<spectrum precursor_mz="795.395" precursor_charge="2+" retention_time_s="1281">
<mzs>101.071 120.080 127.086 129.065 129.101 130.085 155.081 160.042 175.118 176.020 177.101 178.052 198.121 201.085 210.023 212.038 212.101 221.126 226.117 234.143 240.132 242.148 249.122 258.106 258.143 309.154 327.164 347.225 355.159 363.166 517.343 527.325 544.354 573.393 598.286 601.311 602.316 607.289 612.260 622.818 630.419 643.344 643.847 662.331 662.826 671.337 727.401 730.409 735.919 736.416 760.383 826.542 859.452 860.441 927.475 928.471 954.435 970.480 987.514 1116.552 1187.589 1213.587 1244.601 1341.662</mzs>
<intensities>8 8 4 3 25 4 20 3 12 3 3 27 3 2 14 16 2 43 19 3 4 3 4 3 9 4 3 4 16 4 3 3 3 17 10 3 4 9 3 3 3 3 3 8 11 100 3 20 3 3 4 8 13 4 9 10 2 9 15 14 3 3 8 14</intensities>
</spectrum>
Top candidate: TFPGAEQEGERLQK
Posterior probability: 99%
Next best: none
Elemental formula: C68H108N20O24 | Theoretical neutral mass: 1588.7845 Da | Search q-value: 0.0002 | From protein: Pseudouridine synthase (SCO1768, Q9S232) | Position in protein: 126-139 | Protein's organism: Streptomyces coelicolor | Measured neutral mass: 1588.775 Da
Identified fragments: 544.35 is y4; 730.41 is y6; 859.45 is y7; 987.51 is y8; 1116.55 is y9; 1187.59 is y10; 1244.60 is y11; 622.82 is y11^2+; 1341.66 is y12; 671.34 is y12^2+; 249.12 is b2; 129.10 is y1-H2O; 130.09 is y1-NH3; 258.14 is y2-NH3; 527.33 is y4-NH3; 970.48 is y8-NH3; 662.33 is y12-H2O^2+; 662.83 is y12-NH3^2+; 221.13 is a2; 127.09 is int PG-CO; 129.07 is int GA; 155.08 is int PG; 201.09 is int AE; 226.12 is int PGA; 242.15 is int LQ; 258.11 is int EQ; 355.16 is int PGAE; 612.26 is int PGAEQE; 101.07 is immonium Q; 120.08 is immonium F

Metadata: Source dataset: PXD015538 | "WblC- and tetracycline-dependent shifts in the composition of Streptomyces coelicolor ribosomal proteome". The material is from Streptomyces coelicolor A3(2). Sample details: strain: A3(2); material: 70S ribosome fraction; genotype: wild type; treatment: untreated. Protein digestion was performed with trypsin. Mass spectrometer: Q Exactive. Fragmentation method: HCD.